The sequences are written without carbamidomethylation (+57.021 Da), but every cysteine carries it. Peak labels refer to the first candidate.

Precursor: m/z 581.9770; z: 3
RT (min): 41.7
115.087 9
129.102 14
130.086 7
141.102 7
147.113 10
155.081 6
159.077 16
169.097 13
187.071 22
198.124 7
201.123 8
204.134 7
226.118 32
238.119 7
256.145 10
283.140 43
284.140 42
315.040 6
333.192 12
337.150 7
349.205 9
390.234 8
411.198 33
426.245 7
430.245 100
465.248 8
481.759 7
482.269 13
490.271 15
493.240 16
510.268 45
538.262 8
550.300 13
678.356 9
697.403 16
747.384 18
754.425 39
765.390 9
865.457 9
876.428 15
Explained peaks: 147.11 y_1 +K, 333.19 y_2 +W, 430.25 y_3 +P, 697.40 y_6 +PAV, 349.21 y_6 2+, 754.43 y_7 +G, 490.27 y_9 2+ +PQ, 155.08 b_2 +PG, 283.14 b_3 +Q, 411.20 b_4 +Q, 510.27 b_5 +V, 678.36 b_7 +PA, 765.39 b_8 +S, 129.10 y_1-H2O, 130.09 y_1-NH3, 865.46 y_8-NH3, 481.76 y_9-NH3 2+, 493.24 b_5-NH3, 747.38 b_8-H2O, 482.27 a_5, 141.10 int(PA-CO), 159.08 int(AS), 169.10 int(PA), 198.12 int(PQ-CO), 226.12 int(PQ), 256.15 int(PW-CO), 284.14 int(PW), 538.26 int(PASPQG), 550.30 int(PQGPAV)
Sequences that fit:
1) PGQQVPASPQGPAVPWK | confident, 99%
Modified residues: none; Elemental formula: C80H122N22O22; Monoisotopic mass: 1742.9104 Da; Matched intensity: 85%; Bond coverage: 11 of 16; Species: Homo sapiens; Precursor neutral mass: 1742.909 Da; Order not shown by the fragments: P1-G2, P6-A7, P9-Q10, P12-V14

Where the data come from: organism=Homo sapiens. Fragmented using HCD.